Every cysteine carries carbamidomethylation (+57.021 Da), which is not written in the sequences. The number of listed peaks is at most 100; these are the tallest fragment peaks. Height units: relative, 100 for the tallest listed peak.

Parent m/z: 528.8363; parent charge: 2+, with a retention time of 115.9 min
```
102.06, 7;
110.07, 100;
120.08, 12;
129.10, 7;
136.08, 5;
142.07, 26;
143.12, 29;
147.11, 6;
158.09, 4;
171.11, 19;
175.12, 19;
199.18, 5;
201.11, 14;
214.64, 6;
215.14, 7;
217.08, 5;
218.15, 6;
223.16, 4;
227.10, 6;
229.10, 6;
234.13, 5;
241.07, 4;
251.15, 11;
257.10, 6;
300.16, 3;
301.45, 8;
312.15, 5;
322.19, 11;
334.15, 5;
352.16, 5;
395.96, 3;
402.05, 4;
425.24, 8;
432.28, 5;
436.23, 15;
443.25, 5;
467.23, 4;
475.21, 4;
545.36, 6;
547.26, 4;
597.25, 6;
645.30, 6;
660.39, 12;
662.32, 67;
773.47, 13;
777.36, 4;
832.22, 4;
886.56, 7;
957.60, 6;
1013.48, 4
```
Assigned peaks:
* 147.11 = y1
* 218.15 = y2
* 432.28 = y4
* 545.36 = y5
* 660.39 = y6
* 773.47 = y7
* 886.56 = y8
* 957.60 = y9
* 171.11 = b2
* 129.10 = y1-18
* 322.19 = y6-17^2+
* 143.12 = a2
* 443.25 = int. LDLT
Matches:
  VALLDLTIAK | firm
Molecular formula: C49H89N11O14 | Calculated monoisotopic mass: 1055.6590 Da | Matched intensity: 24% | Cleavages seen: 8 of 9 | Observed mass: 1055.658 Da | Order not fixed by the main ion series: T7-I8

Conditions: Taxonomy: Sus scrofa domesticus. Digestion protease: trypsin. Precursors were fragmented using HCD; instrument: Q Exactive HF.